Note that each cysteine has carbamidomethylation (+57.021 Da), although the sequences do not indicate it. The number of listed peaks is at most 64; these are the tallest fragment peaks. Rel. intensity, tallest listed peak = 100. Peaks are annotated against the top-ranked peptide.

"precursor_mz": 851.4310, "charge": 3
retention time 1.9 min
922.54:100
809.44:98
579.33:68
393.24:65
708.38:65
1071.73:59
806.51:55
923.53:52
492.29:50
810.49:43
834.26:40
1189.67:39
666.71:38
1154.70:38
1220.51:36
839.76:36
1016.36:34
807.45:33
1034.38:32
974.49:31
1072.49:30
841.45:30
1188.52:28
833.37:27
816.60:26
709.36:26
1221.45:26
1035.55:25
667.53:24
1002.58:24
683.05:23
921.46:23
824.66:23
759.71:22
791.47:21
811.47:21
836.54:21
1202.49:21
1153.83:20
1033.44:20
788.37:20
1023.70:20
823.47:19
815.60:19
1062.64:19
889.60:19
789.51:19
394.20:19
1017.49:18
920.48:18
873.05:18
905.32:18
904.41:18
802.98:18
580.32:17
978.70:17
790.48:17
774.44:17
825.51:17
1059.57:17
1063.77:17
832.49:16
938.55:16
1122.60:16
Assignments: y_3 at 393.24 | y_4 at 492.29 | y_5 at 579.33 | y_6 at 708.38 | y_7 at 809.44 | y_8 at 922.54 | y_9 at 1035.55 | y_10 at 1122.60 | y_12++ at 666.71 | y_15++ at 816.60 | y_18++ at 974.49 | b_7 at 806.51 | b_8 at 921.46 | b_9 at 1034.38 | b_11 at 1220.51 | b_22++ at 1189.67 | b_7-H2O at 788.37 | b_11-H2O at 1202.49 | b_18-H2O++ at 978.70 | b_20-H2O++ at 1071.73 | b_14++ or y_14++ at 759.71 | b_8-NH3 or y_8-H2O at 904.41 | y_3 iso1 at 394.20 | y_5 iso1 at 580.32 | y_6 iso1 at 709.36 | b_7 iso1 at 807.45 | y_7 iso1 at 810.49 | y_8 iso1 at 923.53 | b_11 iso1 at 1221.45
Putative IDs:
- W[Oxidation]TSQSSLDLGEPLSLITESVFAR [65%]
- something else [35%]

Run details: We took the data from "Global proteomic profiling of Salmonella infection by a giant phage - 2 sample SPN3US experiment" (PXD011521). The peptides come from proteins digested with trypsin. Spectra from LTQ Orbitrap Velos. Low-resolution MS/MS; allow 0.5 m/z on fragment masses.